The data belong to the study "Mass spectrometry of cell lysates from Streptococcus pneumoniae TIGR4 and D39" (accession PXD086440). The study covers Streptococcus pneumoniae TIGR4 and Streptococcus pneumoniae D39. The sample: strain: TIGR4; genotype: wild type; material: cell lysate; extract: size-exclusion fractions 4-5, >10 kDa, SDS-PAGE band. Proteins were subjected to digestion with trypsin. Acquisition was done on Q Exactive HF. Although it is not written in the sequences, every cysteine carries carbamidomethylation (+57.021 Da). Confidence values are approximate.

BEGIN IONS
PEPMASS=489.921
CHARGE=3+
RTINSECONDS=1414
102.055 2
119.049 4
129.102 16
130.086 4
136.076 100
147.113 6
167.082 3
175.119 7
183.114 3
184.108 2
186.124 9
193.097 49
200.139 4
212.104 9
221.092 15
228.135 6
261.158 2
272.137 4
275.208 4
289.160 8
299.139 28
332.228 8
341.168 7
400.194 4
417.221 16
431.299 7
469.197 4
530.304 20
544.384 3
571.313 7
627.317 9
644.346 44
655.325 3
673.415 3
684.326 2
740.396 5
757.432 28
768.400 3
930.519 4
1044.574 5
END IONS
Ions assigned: 147.113 y1 +K; 275.208 y2 +K; 332.228 y3 +G; 431.299 y4 +V; 544.384 y5 +L; 673.415 y6 +E; 930.519 y8 +EQ; 1044.574 y9 +N; 571.313 y10++ +P; 129.102 y1-H2O; 130.086 y1-NH3; 299.139 a2; 102.055 Imm-E; 136.076 Imm-Y
Candidate peptides:
  YYPNEQELVGKK (99%)
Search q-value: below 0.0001 | Organism: Streptococcus pneumoniae
Further peaks fit a co-eluting peptide: GYLNLQNR (2+, m/z 489.26): 175.119 y1; 221.092 b2; 289.160 y2; 417.221 y3; 530.304 y4; 644.346 y5; 757.432 y6